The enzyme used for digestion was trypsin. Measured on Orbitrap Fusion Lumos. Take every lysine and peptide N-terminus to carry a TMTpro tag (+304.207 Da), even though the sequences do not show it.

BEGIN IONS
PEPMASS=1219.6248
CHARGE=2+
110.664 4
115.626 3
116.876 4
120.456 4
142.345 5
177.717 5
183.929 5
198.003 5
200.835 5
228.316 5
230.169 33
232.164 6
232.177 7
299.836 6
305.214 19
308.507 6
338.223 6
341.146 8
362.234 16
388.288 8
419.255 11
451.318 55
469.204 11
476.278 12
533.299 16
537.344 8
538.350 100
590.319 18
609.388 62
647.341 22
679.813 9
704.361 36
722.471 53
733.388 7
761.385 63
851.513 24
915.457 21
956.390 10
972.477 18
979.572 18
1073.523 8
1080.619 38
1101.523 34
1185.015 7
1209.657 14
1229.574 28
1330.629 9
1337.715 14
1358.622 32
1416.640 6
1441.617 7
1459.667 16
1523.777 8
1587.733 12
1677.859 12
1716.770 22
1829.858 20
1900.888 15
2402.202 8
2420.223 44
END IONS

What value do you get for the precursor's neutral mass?
2437.235 Da, obtained as 2 × (m/z − 1.00728).

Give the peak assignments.
y1 (451.318) | y2 (538.350) | y3 (609.388) | y4 (722.471) | y5 (851.513) | y6 (979.572) | y7 (1080.619) | y8 (1209.657) | y9 (1337.715) | y11 (1523.777) | y13 (1677.859) | b1 (362.234) | b2 (419.255) | b3 (476.278) | b4 (533.299) | b5 (590.319) | b6 (647.341) | b7 (704.361) | b8 (761.385) | b10 (915.457) | b11 (972.477) | b12 (1101.523) | b13 (1229.574) | b14 (1358.622) | b15 (1459.667) | b16 (1587.733) | b17 (1716.770) | b18 (1829.858) | b19 (1900.888) | a8 (733.388) | a12 (1073.523) | a14 (1330.629) | int PGGE (341.146) | int PGGEQ (469.204) | tag ion (305.214)

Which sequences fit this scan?
GGGGGGGGPGGEQETQELASK - 0.99

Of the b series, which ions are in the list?
b1, b2, b3, b4, b5, b6, b7, b8, b10, b11, b12, b13, b14, b15, b16, b17, b18 and b19.